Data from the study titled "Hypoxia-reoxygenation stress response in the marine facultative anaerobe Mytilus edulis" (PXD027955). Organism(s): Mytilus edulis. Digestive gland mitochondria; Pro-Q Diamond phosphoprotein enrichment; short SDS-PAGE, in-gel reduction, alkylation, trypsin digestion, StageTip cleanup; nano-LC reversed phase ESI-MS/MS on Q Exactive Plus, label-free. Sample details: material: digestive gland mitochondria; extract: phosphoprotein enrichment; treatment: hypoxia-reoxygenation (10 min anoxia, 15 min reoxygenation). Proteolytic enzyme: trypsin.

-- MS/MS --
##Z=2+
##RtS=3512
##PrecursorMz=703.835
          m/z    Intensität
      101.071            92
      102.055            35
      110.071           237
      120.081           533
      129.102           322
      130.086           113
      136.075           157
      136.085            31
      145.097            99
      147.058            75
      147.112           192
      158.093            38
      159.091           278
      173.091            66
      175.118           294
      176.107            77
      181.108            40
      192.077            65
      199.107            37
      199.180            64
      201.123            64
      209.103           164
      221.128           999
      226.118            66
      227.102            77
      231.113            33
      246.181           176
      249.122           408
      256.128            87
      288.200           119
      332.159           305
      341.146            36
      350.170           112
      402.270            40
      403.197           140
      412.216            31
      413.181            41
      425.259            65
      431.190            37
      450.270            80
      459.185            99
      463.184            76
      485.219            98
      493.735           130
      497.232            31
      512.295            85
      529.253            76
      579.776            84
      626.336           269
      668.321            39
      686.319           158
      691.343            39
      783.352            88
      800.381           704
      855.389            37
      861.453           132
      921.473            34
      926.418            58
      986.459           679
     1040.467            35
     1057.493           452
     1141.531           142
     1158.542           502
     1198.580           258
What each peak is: 175.12 [y1 +R], 288.20 [y2 +L], 425.26 [y3 +H], 512.30 [y4 +S], 626.34 [y5 +N], 800.38 [y6 +C[Propionamide]], 986.46 [y7 +W], 493.74 [y7(2+)], 1057.49 [y8 +A], 529.25 [y8(2+)], 1158.54 [y9 +T], 579.78 [y9(2+)], 249.12 [b2 +TF], 350.17 [b3 +T], 158.09 [y1-NH3], 783.35 [y6-NH3], 485.22 [y7-NH3(2+)], 1040.47 [y8-NH3], 231.11 [b2-H2O], 332.16 [b3-H2O], 403.20 [b4-H2O], 221.13 [a2], 145.10 [int(TA-CO)], 173.09 [int(TA)], 110.07 [immonium H], 120.08 [immonium F], 159.09 [immonium W]
Best match: TFTAWC[Propionamide]NSHLR
Estimated confidence: 90%
Molecular formula: C62H91N19O17S
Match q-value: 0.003
Residues whose order the peaks leave open: T1-F2